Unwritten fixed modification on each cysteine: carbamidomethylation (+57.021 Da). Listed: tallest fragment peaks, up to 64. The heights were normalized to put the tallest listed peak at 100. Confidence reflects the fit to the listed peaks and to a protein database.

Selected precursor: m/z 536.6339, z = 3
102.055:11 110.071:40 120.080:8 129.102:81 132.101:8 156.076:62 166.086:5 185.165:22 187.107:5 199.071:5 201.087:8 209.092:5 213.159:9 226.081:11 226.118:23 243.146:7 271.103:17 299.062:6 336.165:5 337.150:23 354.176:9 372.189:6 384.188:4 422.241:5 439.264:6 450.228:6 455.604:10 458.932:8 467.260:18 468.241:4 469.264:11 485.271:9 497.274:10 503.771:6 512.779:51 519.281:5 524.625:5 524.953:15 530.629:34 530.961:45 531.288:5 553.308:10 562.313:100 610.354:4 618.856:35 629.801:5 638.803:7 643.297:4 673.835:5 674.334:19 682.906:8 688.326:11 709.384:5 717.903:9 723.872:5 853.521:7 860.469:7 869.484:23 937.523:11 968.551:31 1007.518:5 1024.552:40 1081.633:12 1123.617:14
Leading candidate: ENKIVSGNLRILDH (0.99)
Calculated mass: 1606.8791 Da
Intensity explained: 63%
Cleavages seen: 9 of 13
From protein: UTP--glucose-1-phosphate uridylyltransferase (UGP2, Q16851)
Organism: Homo sapiens
Observed mass: 1606.880 Da
Stretches of unproven order: E1-N2, G7-R10
Labelled peaks: {"y(10) 2+": 562.31, "y(1)": 156.08, "y(9) 2+": 512.78, "prec-NH3 3+": 530.96, "immonium H": 110.07, "y(9)": 1024.55, "y(11) 2+": 618.86, "prec-H2O 3+": 530.63, "internal IV-CO": 185.17, "b(4)-H2O": 467.26, "y(2)": 271.10, "y(10)": 1123.62, "a(1)": 102.06, "y(8)": 937.52, "b(2)-H2O": 226.08, "y(8) 2+": 469.26, "y(10)-H2O 2+": 553.31, "y(4)": 497.27, "y(12) 3+": 455.60, "b(3)-H2O": 354.18, "b(4)": 485.27, "b(13)-H2O 2+": 717.90, "internal IV": 213.16, "y(12) 2+": 682.91, "internal NK": 243.15, "y(9)-H2O 2+": 503.77, "b(3)": 372.19, "internal VS": 187.11, "y(9)-NH3": 1007.52, "b(4)-NH3": 468.24, "y(3)": 384.19}

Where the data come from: Taxon: Homo sapiens. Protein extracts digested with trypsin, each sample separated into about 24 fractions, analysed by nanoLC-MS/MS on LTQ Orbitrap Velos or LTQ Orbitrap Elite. Fragmentation was done with HCD.